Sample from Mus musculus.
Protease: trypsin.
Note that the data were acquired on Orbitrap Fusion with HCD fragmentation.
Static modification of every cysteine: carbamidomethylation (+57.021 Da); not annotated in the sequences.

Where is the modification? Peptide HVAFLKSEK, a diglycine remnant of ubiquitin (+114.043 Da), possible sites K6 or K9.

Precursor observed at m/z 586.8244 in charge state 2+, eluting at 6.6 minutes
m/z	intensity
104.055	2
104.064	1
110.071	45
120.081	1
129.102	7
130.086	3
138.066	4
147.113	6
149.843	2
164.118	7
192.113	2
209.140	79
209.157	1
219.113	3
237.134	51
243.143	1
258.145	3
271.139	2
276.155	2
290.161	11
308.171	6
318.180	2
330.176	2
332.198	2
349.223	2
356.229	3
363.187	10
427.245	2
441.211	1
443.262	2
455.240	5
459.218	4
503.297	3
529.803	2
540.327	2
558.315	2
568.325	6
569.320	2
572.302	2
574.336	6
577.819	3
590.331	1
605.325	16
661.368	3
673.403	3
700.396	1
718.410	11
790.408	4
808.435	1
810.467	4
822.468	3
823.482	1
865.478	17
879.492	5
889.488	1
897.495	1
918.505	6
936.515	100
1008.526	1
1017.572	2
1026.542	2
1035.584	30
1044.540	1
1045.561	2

ion(s): y(1) at 147.113, y(3) at 363.187 and b(6) at 810.467 | fits: K6 | does not fit: K9. The modification sits at K6, so the peptide is HVAFLK[GG]SEK.

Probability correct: 99%
Marked peaks:
147.113: y(1)
276.155: y(2)
363.187: y(3)
605.325: y(4)
718.410: y(5)
865.478: y(6)
936.515: y(7)
1035.584: y(8)
237.134: b(2)
308.171: b(3)
455.240: b(4)
568.325: b(5)
810.467: b(6)
897.495: b(7)
1026.542: b(8)
129.102: y(1)-H2O
130.086: y(1)-NH3
258.145: y(2)-H2O
700.396: y(5)-H2O
918.505: y(7)-H2O
1017.572: y(8)-H2O
290.161: b(3)-H2O
879.492: b(7)-H2O
1008.526: b(8)-H2O
209.140: a(2)
427.245: a(4)
540.327: a(5)
577.819: p-H2O^2+
219.113: internal AF
318.180: internal VAF
330.176: internal K[GG]S
332.198: internal AFL
356.229: internal LK[GG]
441.211: internal K[GG]SE-H2O
443.262: internal LK[GG]S
459.218: internal K[GG]SE
503.297: internal FLK[GG]
572.302: internal LK[GG]SE
574.336: internal AFLK[GG]
590.331: internal FLK[GG]S
110.071: imm. H
120.081: imm. F